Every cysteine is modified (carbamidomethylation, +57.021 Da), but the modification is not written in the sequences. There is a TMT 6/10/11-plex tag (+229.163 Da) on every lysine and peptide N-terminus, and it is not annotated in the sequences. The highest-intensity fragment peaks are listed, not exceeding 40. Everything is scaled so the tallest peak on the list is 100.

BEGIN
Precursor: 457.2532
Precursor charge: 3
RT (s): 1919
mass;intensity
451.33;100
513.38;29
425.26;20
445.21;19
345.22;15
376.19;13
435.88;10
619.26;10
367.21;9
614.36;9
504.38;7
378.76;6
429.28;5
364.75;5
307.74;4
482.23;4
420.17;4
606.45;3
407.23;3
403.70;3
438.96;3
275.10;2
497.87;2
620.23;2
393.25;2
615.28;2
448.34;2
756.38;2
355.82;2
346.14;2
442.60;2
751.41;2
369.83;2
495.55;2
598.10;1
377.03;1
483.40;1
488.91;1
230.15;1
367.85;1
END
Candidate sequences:
  DHHHTHK [99%]
PTMs: only the fixed ones
Theoretical neutral mass: 1368.7417 Da
Mass error: -2.8 ppm
Matched intensity: 81%
Backbone bonds with an ion: 6 of 6
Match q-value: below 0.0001
Residues whose order the peaks leave open: none
Peak annotations: y3++ 307.74, b1 345.22, y4-H2O++ 367.21, y1 or y4++ 376.19, b4++ 378.76, b5-H2O++ 420.17, b5++ 429.28, y5-H2O++ 435.88, y5++ 445.21, prec-H2O+++ 451.33, b2 482.23, b2 M+1 483.40, b6++ 497.87, y6-H2O++ 504.38, y2 or y6++ 513.38, y3 614.36, y3 M+1 615.28, b3 619.26, b3 M+1 620.23, y4 751.41, b4 756.38

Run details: The sample was prepared from Rattus norvegicus. Sample details: strain: Han Wistar (RjHan:WI); time: 12 weeks on diet; diet: CDAA and CSAA animals mixed in one TMT plex. Enzymatic digestion was performed using trypsin. Note that the data were acquired on Orbitrap Fusion Lumos with CID fragmentation. The fragment scans are low resolution (about ±0.5 m/z).